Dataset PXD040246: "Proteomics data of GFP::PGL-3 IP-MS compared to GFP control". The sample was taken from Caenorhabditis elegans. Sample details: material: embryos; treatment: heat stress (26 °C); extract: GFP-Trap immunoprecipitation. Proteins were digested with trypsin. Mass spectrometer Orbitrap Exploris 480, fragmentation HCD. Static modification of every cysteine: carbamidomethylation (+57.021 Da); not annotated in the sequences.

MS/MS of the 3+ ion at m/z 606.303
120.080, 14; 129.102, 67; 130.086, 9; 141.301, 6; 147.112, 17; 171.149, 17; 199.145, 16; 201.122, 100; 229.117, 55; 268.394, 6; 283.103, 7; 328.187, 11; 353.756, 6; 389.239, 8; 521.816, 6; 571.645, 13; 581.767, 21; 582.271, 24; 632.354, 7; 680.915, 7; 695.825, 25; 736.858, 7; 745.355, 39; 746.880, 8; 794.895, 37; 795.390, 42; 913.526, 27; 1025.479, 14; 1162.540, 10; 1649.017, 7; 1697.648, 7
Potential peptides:
1. DLVVVEHDYDKDLEK [firm]
Matched intensity: 82% | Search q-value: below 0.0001 | Protein match: Hyccin (CELE_D1069.3, Q6A586) | Protein positions: 457-471 | Measured neutral mass: 1815.887 Da
Peaks accounted for:
- 201.122: a2+
- 129.102: y1-H2O+
- 229.117: b2+
- 795.390: y13++ 13C
- 745.355: y12++
- 794.895: y13++
- 695.825: y11++
- 582.271: y9++ 13C
- 581.767: y9++
- 171.149: internal-VV-CO
- 147.112: y1+
- 199.145: internal-VV
- 1025.479: y8+
- 328.187: b3+
- 1162.540: y9+
- 130.086: y1-NH3+
- 389.239: y3+
- 736.858: y12-NH3++
- 632.354: y5+